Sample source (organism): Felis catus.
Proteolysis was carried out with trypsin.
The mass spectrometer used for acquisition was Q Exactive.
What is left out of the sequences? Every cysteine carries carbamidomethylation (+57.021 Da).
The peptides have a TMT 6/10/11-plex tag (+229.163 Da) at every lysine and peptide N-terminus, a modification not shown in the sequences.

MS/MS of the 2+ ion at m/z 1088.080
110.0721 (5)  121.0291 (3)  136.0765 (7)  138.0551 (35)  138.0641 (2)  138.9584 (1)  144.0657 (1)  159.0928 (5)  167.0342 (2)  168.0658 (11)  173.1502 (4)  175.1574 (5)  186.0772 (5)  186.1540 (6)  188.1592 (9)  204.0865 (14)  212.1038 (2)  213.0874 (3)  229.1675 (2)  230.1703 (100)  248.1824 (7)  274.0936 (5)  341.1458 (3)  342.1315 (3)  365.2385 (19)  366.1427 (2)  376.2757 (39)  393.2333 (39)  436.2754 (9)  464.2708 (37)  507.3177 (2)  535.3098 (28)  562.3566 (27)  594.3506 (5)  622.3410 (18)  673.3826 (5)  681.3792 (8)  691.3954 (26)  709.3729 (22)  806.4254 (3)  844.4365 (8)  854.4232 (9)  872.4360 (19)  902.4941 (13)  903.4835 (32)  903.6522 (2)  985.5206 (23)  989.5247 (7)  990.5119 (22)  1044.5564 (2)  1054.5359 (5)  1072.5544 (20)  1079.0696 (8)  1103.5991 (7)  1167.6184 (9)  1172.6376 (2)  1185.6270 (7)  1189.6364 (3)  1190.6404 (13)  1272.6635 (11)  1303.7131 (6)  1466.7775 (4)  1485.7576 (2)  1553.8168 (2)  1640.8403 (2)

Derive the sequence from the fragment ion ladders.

The precursor at m/z 1088.080, charge 2+, has a neutral mass of 2174.145 Da.

The y series is read from the C-terminus and starts from water plus a proton (19.018):
y1 376.2757: +357.2579 = K(+229.16)
y2 562.3566: +186.0809 = W
y3 691.3954: +129.0388 = E
y4 806.4254: +115.0300 = possibly D
y5 903.4835: +97.0581 = P
y6 990.5119: +87.0284 = S
y7 1103.5991: +113.0872 = L/I
y9 1303.7131: +200.1140 = possibly L/I + S, or T + V
y10 1466.7775: +163.0644 = Y
y11 1553.8168: +87.0393 = S
y12 1640.8403: +87.0235 = S
Difference between MH+ and the last y ion: 534.31 = an unresolved gap

From a start of one proton (1.007), the b ions read from the N-terminal end:
b1 393.2333: +392.2260 = Y with the terminal +229.16
b2 464.2708: +71.0375 = A
b3 535.3098: +71.0390 = A
b4 622.3410: +87.0312 = S
b5 709.3729: +87.0319 = S
b6 872.4360: +163.0631 = Y
b7 985.5206: +113.0846 = L/I
b8 1072.5544: +87.0338 = S
b9 1185.6270: +113.0726 = L/I
b10 1272.6635: +87.0365 = S

Partial sequence: YAASSYLSLSP[115.0300]EWK. Mass does not tell L from I, so L stands for either.

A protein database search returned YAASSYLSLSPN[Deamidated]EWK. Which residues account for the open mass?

N[Deamidated] accounts for the 115.0300 gap (calc. 115.027).
Whole peptide: calculated 2174.130 Da, measured 2174.145.

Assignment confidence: secure, 99%
Ions assigned: {"376.2757": "y1 +K", "562.3566": "y2 +W", "691.3954": "y3 +E", "806.4254": "y4 +N[Deamidated]", "903.4835": "y5 +P", "990.5119": "y6 +S", "1103.5991": "y7 +L", "1303.7131": "y9 +LS", "1466.7775": "y10 +Y", "1553.8168": "y11 +S", "1640.8403": "y12 +S", "393.2333": "b1 +Y", "464.2708": "b2 +A", "535.3098": "b3 +A", "622.3410": "b4 +S", "709.3729": "b5 +S", "872.4360": "b6 +Y", "985.5206": "b7 +L", "1072.5544": "b8 +S", "1185.6270": "b9 +L", "1272.6635": "b10 +S", "673.3826": "y3-H2O", "854.4232": "b6-H2O", "1054.5359": "b8-H2O", "1167.6184": "b9-H2O", "365.2385": "a1", "436.2754": "a2", "507.3177": "a3", "681.3792": "a5", "844.4365": "a6", "1044.5564": "a8", "1079.0696": "p-H2O 2+", "213.0874": "internal-PN[Deamidated]", "342.1315": "internal-PN[Deamidated]E", "136.0765": "immonium Y", "159.0928": "immonium W", "230.1703": "cleaved tag"}